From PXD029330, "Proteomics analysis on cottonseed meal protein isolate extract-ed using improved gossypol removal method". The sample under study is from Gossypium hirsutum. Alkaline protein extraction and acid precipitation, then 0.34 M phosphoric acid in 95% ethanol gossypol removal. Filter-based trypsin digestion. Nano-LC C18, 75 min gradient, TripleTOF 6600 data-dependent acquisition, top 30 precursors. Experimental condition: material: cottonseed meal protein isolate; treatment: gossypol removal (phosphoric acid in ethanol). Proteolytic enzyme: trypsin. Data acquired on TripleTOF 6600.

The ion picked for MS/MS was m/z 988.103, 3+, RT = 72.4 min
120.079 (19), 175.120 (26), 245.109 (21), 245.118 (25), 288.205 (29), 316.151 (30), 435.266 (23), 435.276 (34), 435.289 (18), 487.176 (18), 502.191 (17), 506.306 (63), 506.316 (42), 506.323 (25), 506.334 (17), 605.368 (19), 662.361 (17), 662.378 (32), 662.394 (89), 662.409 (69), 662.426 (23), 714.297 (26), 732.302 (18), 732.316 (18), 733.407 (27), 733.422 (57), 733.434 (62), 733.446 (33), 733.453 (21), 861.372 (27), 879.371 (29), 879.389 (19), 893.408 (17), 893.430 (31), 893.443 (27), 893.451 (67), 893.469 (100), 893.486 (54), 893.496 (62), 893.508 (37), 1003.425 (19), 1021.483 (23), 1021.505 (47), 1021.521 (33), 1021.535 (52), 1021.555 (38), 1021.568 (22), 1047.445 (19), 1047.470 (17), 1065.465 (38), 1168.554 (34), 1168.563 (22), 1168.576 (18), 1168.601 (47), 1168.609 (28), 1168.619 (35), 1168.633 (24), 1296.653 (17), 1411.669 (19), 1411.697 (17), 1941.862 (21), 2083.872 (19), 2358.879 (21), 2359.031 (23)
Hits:
1. [Dimethyl]-SEAGETEFWDQNEDQFQC[Carbamidomethyl]AGVAFLR, good, 90%
Modified residues: dimethylation on the N-terminus and carbamidomethylation on C18; Theoretical neutral mass: 2961.2876 Da; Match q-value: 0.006; Residues whose order the peaks leave open: S1-E2, G4-E7, D10-E13
Annotated peaks:
F immonium: 120.079
y1: 175.120
b2: 245.109
y2: 288.205
b3: 316.151
y3: 435.276
internal-DQNE: 487.176
y4: 506.306
y5: 605.368
y6: 662.394
b7-H2O: 714.297
b7: 732.302
y7: 733.434
b8-H2O: 861.372
b8: 879.371
y8: 893.469
y9: 1021.521
b9-H2O: 1047.445
b9: 1065.465
y10: 1168.601
y11: 1296.653
y12: 1411.669